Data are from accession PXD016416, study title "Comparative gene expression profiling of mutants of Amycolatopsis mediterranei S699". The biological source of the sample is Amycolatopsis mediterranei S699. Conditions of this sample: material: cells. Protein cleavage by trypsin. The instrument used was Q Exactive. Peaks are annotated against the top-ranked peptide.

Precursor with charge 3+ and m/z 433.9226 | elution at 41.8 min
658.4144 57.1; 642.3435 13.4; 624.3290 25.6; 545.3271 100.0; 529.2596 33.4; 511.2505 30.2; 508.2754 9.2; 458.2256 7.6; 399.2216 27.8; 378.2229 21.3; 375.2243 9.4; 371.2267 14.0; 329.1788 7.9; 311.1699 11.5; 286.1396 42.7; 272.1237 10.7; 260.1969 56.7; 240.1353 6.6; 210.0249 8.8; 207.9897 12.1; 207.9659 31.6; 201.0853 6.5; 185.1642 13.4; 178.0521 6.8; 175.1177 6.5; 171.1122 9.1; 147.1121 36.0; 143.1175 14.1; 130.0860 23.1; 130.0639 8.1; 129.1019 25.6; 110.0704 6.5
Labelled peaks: y1 147.1121; y2 260.1969; y3 375.2243; y5 545.3271; y6 658.4144; b3 329.1788; b4 458.2256; b5 529.2596; b6 642.3435; b7^2 378.2229; y1-H2O 129.1019; y1-NH3 130.0860; b2-H2O 240.1353; b3-H2O 311.1699; b5-H2O 511.2505; b6-H2O 624.3290; internal LG-CO 143.1175; internal LG 171.1122; internal AE 201.0853; internal AEA 272.1237; internal GLD 286.1396; internal LGLD 399.2216
Proposed peptide: EKAEAILGLDIK, secure
Elemental formula: C58H102N14O19
Error: +1.1 ppm
Share of listed intensity explained: 83%
Bond coverage: 8 of 11
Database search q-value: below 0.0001
From protein: Succinate--CoA ligase [ADP-forming] subunit beta (sucC, A0A9R0NRH5)
Taxon: Amycolatopsis mediterranei
Precursor neutral mass: 1298.746 Da
Order not fixed by the main ion series: E1-A3, G8-L9